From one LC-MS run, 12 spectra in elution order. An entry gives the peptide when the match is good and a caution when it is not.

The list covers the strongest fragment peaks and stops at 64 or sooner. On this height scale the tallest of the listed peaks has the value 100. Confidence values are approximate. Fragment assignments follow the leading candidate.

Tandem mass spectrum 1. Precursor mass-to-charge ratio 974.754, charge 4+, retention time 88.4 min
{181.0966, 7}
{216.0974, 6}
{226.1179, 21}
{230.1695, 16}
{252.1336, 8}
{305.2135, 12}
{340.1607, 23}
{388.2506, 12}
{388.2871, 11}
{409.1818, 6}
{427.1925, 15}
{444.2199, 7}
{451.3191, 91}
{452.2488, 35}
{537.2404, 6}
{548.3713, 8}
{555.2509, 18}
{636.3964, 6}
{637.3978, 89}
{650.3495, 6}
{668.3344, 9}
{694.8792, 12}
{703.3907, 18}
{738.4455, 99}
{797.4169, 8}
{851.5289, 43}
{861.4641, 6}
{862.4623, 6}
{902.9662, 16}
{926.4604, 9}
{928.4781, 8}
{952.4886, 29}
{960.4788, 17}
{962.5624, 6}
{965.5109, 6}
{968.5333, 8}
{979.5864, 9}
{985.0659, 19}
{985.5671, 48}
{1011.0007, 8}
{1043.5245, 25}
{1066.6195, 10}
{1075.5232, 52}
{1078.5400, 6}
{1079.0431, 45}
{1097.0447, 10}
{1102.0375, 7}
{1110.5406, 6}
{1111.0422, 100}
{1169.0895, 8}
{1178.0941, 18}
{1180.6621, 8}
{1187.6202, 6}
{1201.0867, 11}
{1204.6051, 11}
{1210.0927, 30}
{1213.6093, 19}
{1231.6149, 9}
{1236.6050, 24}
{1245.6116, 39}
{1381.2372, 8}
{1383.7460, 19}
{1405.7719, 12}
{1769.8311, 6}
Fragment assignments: y1 = 451.3191, y2 = 637.3978, y3 = 738.4455, y4 = 851.5289, y5 = 979.5864, y6 = 1066.6195, y7 = 1180.6621, y9 = 1405.7719, y9(2+) = 703.3907, b1 = 452.2488, b3 = 650.3495, b4 = 797.4169, b5 = 926.4604, b10(2+) = 902.9662, b11(2+) = 960.4788, b12(2+) = 1011.0007, b13(2+) = 1075.5232, b14(2+) = 1111.0422, b16(2+) = 1210.0927, b17(2+) = 1245.6116, y5-NH3 = 962.5624, y9-NH3(2+) = 694.8792, b5-CH4SO = 862.4623, b7-CH4SO = 1078.5400, b14-H2O(2+) = 1102.0375, b16-H2O(2+) = 1201.0867, b17-H2O(2+) = 1236.6050, internal SQ = 216.0974, internal PQ = 226.1179, internal PQN = 340.1607, internal PQNS = 427.1925, internal PQNSQ = 555.2509, internal PQNSQL = 668.3344, tag ion = 305.2135
Peptide call: [TMTpro]-M[Oxidation]PTFESEETK[TMTpro]DTEAPTAPQNSQLTWK[TMTpro] isolated at M+1
ID confidence: near certain, 99%
Molecular formula: C152[13C]21H271N35[15N]6O57S; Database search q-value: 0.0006

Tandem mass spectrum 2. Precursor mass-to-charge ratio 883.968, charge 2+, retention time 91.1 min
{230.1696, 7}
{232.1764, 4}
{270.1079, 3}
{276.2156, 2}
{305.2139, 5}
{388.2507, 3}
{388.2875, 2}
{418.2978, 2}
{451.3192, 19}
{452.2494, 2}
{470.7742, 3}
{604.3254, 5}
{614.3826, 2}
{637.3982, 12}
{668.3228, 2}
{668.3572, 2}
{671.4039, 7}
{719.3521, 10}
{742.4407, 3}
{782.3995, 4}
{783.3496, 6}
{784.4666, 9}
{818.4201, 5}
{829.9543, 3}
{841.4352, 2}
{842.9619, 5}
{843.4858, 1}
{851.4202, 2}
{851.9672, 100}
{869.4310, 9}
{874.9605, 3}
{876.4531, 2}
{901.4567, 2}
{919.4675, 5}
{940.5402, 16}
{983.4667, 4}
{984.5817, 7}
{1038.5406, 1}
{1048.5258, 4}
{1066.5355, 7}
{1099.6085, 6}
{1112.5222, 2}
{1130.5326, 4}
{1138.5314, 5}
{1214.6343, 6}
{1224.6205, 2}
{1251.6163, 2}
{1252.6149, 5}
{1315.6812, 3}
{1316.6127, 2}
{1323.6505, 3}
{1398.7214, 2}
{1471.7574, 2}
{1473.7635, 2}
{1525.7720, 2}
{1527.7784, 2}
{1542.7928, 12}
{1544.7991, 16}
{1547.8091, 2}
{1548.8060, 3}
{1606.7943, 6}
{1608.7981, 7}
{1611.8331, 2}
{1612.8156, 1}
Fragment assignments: y1 = 451.3192, y2 = 637.3982, y3 = 784.4666, y5 = 984.5817, y6 = 1099.6085, y7 = 1214.6343, y8 = 1315.6812, b1 = 452.2494, b3 = 668.3228, b4 = 783.3496, b6 = 983.4667, b7 = 1130.5326, b8 = 1316.6127, b3-CH4SO = 604.3254, b4-CH4SO = 719.3521, b5-CH4SO = 818.4201, b6-CH4SO = 919.4675, b7-CH4SO = 1066.5355, b7-H2O = 1112.5222, b8-CH4SO = 1252.6149, precursor-CH4SO(2+) = 851.9672, precursor-H2O(2+) = 874.9605, tag ion = 305.2139
Peptide call: [TMTpro]-M[Oxidation]TDDVTFWK[TMTpro]
ID confidence: near certain, 99%
Molecular formula: C68[13C]14H125N13[15N]4O23S; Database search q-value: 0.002

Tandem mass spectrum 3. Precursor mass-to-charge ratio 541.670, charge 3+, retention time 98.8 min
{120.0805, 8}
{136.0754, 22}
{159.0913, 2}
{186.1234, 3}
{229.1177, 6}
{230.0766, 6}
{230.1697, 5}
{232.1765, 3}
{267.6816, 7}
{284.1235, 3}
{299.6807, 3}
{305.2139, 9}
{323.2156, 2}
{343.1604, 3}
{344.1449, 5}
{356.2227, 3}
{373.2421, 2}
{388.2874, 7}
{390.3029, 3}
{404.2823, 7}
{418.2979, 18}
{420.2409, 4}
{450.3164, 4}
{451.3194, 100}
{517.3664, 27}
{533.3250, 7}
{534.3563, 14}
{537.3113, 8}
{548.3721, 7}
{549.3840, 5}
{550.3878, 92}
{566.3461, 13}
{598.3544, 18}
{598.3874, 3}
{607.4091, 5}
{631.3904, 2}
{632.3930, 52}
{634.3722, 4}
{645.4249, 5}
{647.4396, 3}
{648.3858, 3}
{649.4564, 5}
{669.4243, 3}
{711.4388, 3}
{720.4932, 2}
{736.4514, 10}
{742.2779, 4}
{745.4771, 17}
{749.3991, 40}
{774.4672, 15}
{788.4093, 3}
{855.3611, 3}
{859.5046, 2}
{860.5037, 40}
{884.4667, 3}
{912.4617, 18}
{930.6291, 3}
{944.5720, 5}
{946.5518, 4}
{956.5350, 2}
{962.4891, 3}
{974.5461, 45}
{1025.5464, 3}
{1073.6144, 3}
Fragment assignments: y1 = 451.3194, y2 = 550.3878, y3 = 649.4564, b1 = 418.2979, b2 = 517.3664, b3 = 632.3930, b4 = 745.4771, b5 = 860.5037, b6 = 974.5461, b7 = 1073.6144, b6-H2O = 956.5350, a1 = 390.3029, a6 = 946.5518, internal DL = 229.1177, internal DN = 230.0766, internal LDN = 343.1604, internal DLD = 344.1449, tag ion = 305.2139
Peptide call: [TMTpro]-IVDLDNVVK[TMTpro]
ID confidence: near certain, 99%
Molecular formula: C61[13C]14H129N13[15N]4O21; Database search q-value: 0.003

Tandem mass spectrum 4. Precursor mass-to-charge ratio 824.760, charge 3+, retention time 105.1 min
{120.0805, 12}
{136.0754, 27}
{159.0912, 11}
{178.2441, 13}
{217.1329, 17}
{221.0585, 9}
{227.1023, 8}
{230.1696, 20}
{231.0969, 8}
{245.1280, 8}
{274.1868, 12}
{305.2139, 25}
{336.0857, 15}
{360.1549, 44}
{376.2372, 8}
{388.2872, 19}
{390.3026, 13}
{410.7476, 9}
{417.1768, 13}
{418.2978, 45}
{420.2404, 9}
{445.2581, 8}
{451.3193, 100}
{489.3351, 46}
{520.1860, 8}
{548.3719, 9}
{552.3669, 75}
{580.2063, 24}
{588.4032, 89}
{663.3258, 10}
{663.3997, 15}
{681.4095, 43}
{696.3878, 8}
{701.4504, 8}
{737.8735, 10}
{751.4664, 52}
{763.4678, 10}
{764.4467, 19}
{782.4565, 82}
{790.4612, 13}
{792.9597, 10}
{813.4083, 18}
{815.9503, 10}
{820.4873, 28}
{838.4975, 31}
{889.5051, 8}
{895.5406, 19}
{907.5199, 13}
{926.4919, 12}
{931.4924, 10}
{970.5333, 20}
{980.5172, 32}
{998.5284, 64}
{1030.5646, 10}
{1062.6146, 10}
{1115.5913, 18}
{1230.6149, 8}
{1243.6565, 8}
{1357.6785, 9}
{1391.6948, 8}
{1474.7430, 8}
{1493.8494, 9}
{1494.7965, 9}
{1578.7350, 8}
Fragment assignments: y1 = 451.3193, y2 = 552.3669, y3 = 681.4095, y4 = 782.4565, y5 = 895.5406, y7 = 1115.5913, y8 = 1230.6149, y10 = 1474.7430, y10(2+) = 737.8735, b1 = 418.2978, b2 = 489.3351, b3 = 588.4032, b4 = 751.4664, b5 = 838.4975, b6 = 998.5284, b9 = 1357.6785, y3-H2O = 663.3997, y4-H2O = 764.4467, b5-H2O = 820.4873, b6-H2O = 980.5172, a1 = 390.3026, a6 = 970.5333, internal PF-CO = 217.1329, internal GM[Dioxidation] = 221.0585, internal TE = 231.0969, internal PF = 245.1280, internal DGM[Dioxidation] = 336.0857, internal PFD = 360.1549, internal PFDG = 417.1768, internal C[Carbamidomethyl]PFD = 520.1860, internal PFDGM[Dioxidation] = 580.2063, imm. F = 120.0805, imm. Y = 136.0754, tag ion = 305.2139
Peptide call: [TMTpro]-IAVYSC[Carbamidomethyl]PFDGM[Dioxidation]ITETK[TMTpro]
ID confidence: very likely, 85%
Next best: another sequence or form - long shot, 15%
Molecular formula: C97[13C]14H176N20[15N]4O34S2; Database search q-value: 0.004

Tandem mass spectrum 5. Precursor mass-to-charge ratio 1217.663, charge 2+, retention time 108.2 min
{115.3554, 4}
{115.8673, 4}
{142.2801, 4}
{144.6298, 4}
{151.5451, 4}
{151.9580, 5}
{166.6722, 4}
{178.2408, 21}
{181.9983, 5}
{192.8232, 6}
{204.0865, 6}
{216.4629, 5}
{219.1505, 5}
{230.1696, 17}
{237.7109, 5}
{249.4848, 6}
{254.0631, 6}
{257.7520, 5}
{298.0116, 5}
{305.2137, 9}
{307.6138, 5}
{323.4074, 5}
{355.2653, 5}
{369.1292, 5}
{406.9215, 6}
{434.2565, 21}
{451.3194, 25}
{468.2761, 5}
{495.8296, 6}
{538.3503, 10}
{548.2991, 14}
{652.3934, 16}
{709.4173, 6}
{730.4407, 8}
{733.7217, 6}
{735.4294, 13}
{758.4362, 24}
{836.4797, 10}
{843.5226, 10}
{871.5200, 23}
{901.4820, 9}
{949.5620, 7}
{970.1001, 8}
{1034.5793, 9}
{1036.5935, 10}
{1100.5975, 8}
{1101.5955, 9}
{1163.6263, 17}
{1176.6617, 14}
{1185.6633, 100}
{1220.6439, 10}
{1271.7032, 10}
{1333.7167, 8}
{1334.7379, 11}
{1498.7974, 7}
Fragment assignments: y1 = 451.3194, y2 = 538.3503, y3 = 652.3934, y7 = 1100.5975, b1 = 434.2565, b3 = 548.2991, b5 = 758.4362, b6 = 871.5200, b7 = 1034.5793, b8 = 1163.6263, b9 = 1220.6439, y4-CH4SO = 735.4294, y5-CH4SO = 836.4797, y6-CH4SO = 949.5620, y7-CH4SO = 1036.5935, y11-CH4SO = 1498.7974, a5 = 730.4407, a6 = 843.5226, tag ion = 305.2137, y7 13C = 1101.5955
Peptide call: [TMTpro]-EGGPLLYEGISLTM[Oxidation]NSK[TMTpro] isolated at M+1
ID confidence: near certain, 99%
Molecular formula: C95[13C]14H179N21[15N]4O34S; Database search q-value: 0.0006

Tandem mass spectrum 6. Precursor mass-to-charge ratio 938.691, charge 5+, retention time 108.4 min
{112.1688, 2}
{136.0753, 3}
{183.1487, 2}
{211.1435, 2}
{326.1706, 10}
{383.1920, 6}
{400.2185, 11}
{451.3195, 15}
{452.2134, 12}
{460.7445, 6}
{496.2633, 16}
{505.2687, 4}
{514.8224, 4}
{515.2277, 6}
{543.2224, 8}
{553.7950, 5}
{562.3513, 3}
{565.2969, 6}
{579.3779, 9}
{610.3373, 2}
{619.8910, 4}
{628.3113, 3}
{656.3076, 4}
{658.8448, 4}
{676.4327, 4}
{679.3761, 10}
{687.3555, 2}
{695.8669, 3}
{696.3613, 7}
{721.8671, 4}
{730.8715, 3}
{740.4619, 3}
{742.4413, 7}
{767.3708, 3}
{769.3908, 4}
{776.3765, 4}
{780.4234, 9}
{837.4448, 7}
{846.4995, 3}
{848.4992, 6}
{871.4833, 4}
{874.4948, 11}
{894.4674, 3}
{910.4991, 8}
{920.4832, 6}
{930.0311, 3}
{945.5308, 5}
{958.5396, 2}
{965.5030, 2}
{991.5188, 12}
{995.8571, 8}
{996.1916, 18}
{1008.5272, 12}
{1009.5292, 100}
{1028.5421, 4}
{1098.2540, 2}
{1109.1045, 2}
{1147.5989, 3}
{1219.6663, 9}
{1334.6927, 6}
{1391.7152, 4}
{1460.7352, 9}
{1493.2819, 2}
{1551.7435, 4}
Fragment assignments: y1 = 451.3195, y2 = 579.3779, y3 = 742.4413, y4 = 871.4833, b3(2+) = 514.8224, b5(2+) = 619.8910, b6(2+) = 676.4327, b7(2+) = 740.4619, b9(2+) = 848.4992, b10(2+) = 930.0311, b11(2+) = 958.5396, b14(2+) = 1109.1045, b21(2+) = 1493.2819, b21(3+) = 995.8571, b24(3+) = 1098.2540, y2-NH3 = 562.3513, imm. Y = 136.0753, b21(3+) 13C = 996.1916
Peptide call: [TMTpro]-YQK[TMTpro]PIIQSEYGAETIAGFHQDPPLM[Oxidation]FTEEYQK[TMTpro] isolated at M+2
ID confidence: very likely, 85%
Next best: another sequence or form - long shot, 15%
Molecular formula: C196[13C]21H327N43[15N]6O63S; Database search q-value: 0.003

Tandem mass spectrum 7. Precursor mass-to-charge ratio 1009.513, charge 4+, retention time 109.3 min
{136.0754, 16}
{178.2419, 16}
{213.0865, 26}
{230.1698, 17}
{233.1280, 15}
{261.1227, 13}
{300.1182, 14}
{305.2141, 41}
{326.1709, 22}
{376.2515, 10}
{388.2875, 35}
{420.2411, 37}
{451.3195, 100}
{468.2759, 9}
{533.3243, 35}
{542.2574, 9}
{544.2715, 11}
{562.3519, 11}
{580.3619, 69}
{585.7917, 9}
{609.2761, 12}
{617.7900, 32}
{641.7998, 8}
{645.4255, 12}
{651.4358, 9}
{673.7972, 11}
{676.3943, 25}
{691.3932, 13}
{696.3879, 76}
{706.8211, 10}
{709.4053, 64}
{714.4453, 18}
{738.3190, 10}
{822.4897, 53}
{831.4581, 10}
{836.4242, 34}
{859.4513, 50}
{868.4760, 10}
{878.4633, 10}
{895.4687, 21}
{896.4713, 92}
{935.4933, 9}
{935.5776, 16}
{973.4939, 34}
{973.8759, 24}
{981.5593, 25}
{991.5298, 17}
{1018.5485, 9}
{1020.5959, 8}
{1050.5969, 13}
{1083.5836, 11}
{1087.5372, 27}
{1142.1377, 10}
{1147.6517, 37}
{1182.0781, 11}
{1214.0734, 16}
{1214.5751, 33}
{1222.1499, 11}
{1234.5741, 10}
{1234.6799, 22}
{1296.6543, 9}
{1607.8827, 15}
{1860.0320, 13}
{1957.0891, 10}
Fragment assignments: y1 = 451.3195, y2 = 580.3619, y3 = 709.4053, y4 = 822.4897, y5 = 935.5776, y6 = 1050.5969, y7 = 1147.6517, y8 = 1234.6799, y11 = 1607.8827, y12(2+) = 1020.5959, y15(2+) = 1142.1377, y16(2+) = 1222.1499, b1 = 420.2411, b2 = 533.3243, b3 = 696.3879, b4 = 859.4513, b5 = 973.4939, b6 = 1087.5372, b7 = 1234.5741, b15(2+) = 1214.0734, y2-H2O = 562.3519, y3-H2O = 691.3932, a4 = 831.4581, internal PD = 213.0865, internal PY-CO = 233.1280, internal PY = 261.1227, internal SPD = 300.1182, internal PDI = 326.1709, internal GGEK[TMTpro] = 676.3943, imm. Y = 136.0754, tag ion = 305.2141, b15(2+) 13C = 1214.5751
Peptide call: [TMTpro]-DIYYNNM[Oxidation]EEVC[Carbamidomethyl]GGEK[TMTpro]PYLSPDILEEK[TMTpro] isolated at M+1
ID confidence: near certain, 99%
Molecular formula: C160[13C]21H280N34[15N]6O58S2; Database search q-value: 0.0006

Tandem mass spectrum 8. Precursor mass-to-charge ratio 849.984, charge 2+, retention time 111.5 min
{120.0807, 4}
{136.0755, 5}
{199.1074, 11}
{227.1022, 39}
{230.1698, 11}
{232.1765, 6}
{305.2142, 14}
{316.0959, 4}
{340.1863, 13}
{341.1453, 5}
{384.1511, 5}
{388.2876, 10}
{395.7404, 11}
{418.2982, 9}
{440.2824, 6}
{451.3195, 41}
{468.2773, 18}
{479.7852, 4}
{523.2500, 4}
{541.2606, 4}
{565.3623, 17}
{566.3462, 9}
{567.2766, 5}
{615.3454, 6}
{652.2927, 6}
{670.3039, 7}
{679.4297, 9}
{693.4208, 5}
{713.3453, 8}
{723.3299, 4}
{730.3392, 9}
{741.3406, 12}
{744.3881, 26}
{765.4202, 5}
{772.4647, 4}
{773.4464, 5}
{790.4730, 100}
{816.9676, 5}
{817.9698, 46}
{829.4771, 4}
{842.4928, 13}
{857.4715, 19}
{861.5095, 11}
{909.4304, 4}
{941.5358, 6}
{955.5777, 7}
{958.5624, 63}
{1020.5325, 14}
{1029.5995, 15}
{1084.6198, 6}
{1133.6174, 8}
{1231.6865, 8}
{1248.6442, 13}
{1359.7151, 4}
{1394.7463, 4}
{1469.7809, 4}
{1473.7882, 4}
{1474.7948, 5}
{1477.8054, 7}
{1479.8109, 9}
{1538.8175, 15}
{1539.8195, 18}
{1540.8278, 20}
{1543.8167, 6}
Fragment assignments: y1 = 451.3195, y2 = 566.3462, y3 = 679.4297, y4 = 842.4928, y5 = 955.5777, y6 = 1084.6198, y7 = 1231.6865, b1 = 468.2773, b2 = 615.3454, b3 = 744.3881, b4 = 857.4715, b5 = 1020.5325, b6 = 1133.6174, b7 = 1248.6442, a1 = 440.2824, a4 = 829.4771, imm. F = 120.0807, imm. Y = 136.0755, tag ion = 305.2142
Peptide call: [TMTpro]-YFEIYLDK[TMTpro]
ID confidence: near certain, 99%
Molecular formula: C70[13C]14H125N11[15N]4O21; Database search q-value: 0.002

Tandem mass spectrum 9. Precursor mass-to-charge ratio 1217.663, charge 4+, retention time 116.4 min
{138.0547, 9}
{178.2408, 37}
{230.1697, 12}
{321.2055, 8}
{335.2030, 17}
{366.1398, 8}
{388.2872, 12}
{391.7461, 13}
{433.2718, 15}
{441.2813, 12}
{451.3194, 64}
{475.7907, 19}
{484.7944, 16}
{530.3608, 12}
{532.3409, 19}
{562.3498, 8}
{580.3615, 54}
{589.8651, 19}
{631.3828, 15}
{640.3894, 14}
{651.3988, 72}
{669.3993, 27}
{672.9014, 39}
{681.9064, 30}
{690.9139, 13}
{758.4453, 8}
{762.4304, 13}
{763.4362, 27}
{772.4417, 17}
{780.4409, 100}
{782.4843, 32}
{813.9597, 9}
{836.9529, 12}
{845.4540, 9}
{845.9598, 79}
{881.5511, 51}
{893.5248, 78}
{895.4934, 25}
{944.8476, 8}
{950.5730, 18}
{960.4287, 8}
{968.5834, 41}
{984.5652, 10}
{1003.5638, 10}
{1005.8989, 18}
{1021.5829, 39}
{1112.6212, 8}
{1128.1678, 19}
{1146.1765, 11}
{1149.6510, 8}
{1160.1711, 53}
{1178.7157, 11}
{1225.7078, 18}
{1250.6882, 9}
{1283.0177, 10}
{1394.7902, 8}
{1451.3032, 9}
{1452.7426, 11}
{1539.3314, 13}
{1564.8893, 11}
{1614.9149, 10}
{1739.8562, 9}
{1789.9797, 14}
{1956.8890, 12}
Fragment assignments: y1 = 451.3194, y2 = 580.3615, y3 = 651.3988, y4 = 780.4409, y5 = 893.5248, y6 = 1021.5829, y7 = 1149.6510, y8 = 1250.6882, y10 = 1452.7426, y13 = 1739.8562, y22(2+) = 1539.3314, b1 = 433.2718, b2 = 532.3409, b3 = 669.3993, b3(2+) = 335.2030, b4 = 782.4843, b4(2+) = 391.7461, b5 = 881.5511, b5(2+) = 441.2813, b6 = 968.5834, b6(2+) = 484.7944, b8 = 1178.7157, b8(2+) = 589.8651, b9(2+) = 640.3894, b10(2+) = 690.9139, b11(2+) = 772.4417, b12(2+) = 845.9598, b13 = 1789.9797, b13(2+) = 895.4934, b15(2+) = 1160.1711, b20(2+) = 1451.3032, b23(2+) = 1614.9149, y2-H2O = 562.3498, y4-H2O = 762.4304, y6-H2O = 1003.5638, b6-H2O = 950.5730, b6-H2O(2+) = 475.7907, b9-H2O(2+) = 631.3828, b10-H2O(2+) = 681.9064, b11-H2O(2+) = 763.4362, b12-H2O(2+) = 836.9529, internal PK[TMTpro] = 530.3608
Peptide call: [TMTpro]-QVHLVSPLTTYM[Oxidation]VPK[TMTpro]PEEINLLTGESDTQQIEAEK[TMTpro] isolated at M+1
ID confidence: near certain, 99%
Molecular formula: C197[13C]21H356N46[15N]6O69S; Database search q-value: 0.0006

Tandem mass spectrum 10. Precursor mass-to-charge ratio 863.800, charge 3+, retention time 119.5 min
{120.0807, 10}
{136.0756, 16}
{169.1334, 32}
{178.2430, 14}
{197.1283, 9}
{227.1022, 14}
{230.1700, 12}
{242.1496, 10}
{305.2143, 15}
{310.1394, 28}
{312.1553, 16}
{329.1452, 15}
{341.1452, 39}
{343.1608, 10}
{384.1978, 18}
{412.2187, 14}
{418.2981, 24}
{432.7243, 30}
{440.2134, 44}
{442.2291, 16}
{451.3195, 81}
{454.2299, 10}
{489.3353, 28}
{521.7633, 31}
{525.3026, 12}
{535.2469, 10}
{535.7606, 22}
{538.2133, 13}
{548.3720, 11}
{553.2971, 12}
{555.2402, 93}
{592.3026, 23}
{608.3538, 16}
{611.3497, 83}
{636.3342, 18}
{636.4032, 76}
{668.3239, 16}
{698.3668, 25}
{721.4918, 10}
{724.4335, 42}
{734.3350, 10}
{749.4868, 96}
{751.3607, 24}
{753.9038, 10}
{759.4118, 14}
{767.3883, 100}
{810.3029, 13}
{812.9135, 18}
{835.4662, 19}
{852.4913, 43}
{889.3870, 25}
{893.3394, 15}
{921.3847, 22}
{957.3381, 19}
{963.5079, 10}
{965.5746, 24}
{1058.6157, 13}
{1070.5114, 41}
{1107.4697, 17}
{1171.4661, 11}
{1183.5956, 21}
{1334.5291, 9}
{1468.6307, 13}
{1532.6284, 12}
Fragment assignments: y1 = 451.3195, y2 = 611.3497, y3 = 724.4335, y4 = 852.4913, y5 = 965.5746, b3 = 698.3668, b6 = 1070.5114, b7 = 1183.5956, y4-NH3 = 835.4662, internal VDN = 329.1452, internal DNL = 343.1608, internal IVDN = 442.2291, imm. Y = 136.0756, tag ion = 305.2143
Peptide call: [TMTpro]-ETYC[Carbamidomethyl]P[Oxidation]VIVDNLIQLC[Carbamidomethyl]K[TMTpro]
ID confidence: likely, 75%
Next best: another sequence or form - long shot, 25%

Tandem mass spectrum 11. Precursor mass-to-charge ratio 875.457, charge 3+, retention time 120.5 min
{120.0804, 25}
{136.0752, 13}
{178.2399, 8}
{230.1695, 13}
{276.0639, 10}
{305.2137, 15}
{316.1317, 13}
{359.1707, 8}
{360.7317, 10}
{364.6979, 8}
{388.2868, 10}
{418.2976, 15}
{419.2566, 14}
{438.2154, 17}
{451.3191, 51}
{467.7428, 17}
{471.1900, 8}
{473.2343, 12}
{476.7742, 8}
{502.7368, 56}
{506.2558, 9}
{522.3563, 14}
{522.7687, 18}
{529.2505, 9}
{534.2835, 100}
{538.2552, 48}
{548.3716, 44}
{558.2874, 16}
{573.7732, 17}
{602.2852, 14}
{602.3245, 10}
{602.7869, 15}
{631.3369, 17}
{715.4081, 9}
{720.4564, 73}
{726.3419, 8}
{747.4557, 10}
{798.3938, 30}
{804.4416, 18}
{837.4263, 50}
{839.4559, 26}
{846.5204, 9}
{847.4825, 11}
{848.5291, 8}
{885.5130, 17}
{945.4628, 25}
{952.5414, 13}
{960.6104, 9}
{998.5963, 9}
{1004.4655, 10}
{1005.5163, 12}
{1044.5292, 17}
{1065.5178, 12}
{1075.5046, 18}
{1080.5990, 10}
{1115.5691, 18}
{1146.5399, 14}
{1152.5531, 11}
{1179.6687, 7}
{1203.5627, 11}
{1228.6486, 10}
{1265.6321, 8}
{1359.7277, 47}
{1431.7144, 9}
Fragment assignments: y6 = 602.3245, y7 = 715.4081, y9 = 885.5130, y10 = 998.5963, y13 = 1359.7277, b5 = 837.4263, b7 = 1005.5163, b8 = 1152.5531, b9 = 1265.6321, tag ion = 305.2137
Peptide call: [TMTpro]-TQTSDPAM[Oxidation]LPTM[Dioxidation]IGLLAEAGVR
ID confidence: toss-up, 40%
Next best: another sequence or form - toss-up, 60%

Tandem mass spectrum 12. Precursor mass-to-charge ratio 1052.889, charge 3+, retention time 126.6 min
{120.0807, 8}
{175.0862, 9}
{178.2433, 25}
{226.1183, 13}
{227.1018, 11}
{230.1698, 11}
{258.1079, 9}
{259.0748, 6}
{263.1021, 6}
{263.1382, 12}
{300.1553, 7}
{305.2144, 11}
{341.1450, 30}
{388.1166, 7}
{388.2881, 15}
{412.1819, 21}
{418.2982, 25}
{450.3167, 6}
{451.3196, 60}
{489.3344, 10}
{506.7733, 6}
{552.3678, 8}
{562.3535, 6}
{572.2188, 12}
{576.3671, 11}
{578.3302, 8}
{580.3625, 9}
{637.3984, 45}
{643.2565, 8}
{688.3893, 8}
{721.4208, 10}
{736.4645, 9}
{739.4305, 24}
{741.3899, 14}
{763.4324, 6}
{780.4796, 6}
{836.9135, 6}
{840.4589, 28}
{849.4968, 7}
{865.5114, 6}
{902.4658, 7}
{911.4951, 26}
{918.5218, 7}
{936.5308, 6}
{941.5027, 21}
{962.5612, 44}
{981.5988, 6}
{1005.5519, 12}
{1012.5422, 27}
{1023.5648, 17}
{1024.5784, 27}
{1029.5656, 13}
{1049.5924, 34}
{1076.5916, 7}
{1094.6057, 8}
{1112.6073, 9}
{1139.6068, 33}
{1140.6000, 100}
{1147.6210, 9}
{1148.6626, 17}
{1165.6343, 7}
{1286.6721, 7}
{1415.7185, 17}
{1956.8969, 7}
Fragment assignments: y1 = 451.3196, y2 = 637.3984, y3 = 736.4645, y4 = 865.5114, y5 = 962.5612, y6 = 1049.5924, y7 = 1148.6626, b1 = 418.2982, b2 = 489.3344, b3 = 576.3671, b4 = 739.4305, b5 = 941.5027, b6 = 1012.5422, b7 = 1140.6000, b4-H2O = 721.4208, a7 = 1112.6073, internal QP = 226.1183, internal PE = 227.1018, internal QE = 258.1079, internal DAL = 300.1553, internal PQD = 341.1450, internal PQDA = 412.1819, tag ion = 305.2144
Peptide call: [TMTpro]-LASYW[Oxidation]AQPQDALSQEVSPEVWK[TMTpro]
ID confidence: very likely, 90%
Molecular formula: C132[13C]14H220N30[15N]4O43; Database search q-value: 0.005

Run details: Species sampled: Homo sapiens. The study asks how threonine and the tRNA t6A-modifying enzyme YRDC support elevated translation in glioblastoma stem cells. Proteomes of patient-derived glioblastoma stem cells grown in control or threonine-altered medium were compared using multiplexed TMTpro labelling. Protein digestion was performed with trypsin. Acquired on Orbitrap Fusion Lumos with HCD.